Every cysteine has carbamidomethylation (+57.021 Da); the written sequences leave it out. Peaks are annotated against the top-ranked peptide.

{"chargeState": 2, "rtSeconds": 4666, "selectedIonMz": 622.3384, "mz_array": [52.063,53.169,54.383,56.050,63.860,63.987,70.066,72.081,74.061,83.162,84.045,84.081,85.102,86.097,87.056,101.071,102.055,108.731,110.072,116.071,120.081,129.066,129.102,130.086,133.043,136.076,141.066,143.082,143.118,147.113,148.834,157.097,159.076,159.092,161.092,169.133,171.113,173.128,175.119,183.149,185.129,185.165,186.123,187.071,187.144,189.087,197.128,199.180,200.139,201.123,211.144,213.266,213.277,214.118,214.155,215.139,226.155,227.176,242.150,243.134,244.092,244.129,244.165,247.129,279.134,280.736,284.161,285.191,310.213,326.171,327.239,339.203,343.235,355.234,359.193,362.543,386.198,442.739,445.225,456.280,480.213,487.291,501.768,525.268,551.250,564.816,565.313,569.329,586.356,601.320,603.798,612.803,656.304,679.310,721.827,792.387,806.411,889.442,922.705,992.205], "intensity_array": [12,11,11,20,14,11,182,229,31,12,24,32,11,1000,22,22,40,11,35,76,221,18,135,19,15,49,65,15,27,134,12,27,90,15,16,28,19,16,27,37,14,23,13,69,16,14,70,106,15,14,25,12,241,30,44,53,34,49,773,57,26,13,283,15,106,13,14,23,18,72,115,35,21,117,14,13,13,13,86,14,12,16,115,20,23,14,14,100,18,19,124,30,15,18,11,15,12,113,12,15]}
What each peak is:
- 147.113: y1 +K
- 480.213: y4 +DMS
- 551.250: y5 +A
- 679.310: y6 +Q
- 792.387: y7 +L
- 889.442: y8 +P
- 445.225: y8(2+)
- 501.768: y9(2+) +I
- 129.066: b2 +GA
- 242.150: b3 +I
- 355.234: b4 +I
- 129.102: y1-H2O
- 130.086: y1-NH3
- 101.071: a2
- 214.155: a3
- 327.239: a4
- 159.076: int. AD-CO
- 183.149: int. IP-CO
- 185.129: int. AI
- 187.071: int. AD
- 199.180: int. II-CO
- 211.144: int. IP
- 227.176: int. II
- 339.203: int. PLQ
- 525.268: int. PLQAD
- 656.304: int. PLQADM
- 70.066: immonium P
- 84.045: immonium Q-NH3
- 84.081: immonium K-NH3
- 86.097: immonium L/I
Possible peptides:
  GAIIPLQADMSK [99%]
Mods: none | Molecular formula: C54H94N14O17S | Monoisotopic mass: 1242.6642 Da | Precursor error: -1.6 ppm | Matched intensity: 56% | Bonds covered: 8 of 11 | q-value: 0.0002 | Species: Cryptococcus neoformans | Neutral mass: 1242.662 Da | Order not shown by the fragments: G1-A2, D9-S11

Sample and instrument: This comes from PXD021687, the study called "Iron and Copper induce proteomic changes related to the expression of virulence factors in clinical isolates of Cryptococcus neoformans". The analysed material came from Cryptococcus neoformans VNI. The sample: strain: clinical isolate 2807 (VNI); material: cytoplasmic protein extract of yeast cells; medium: minimal medium. The peptides result from digestion with trypsin. Tandem mass spectra were obtained on Q Exactive HF.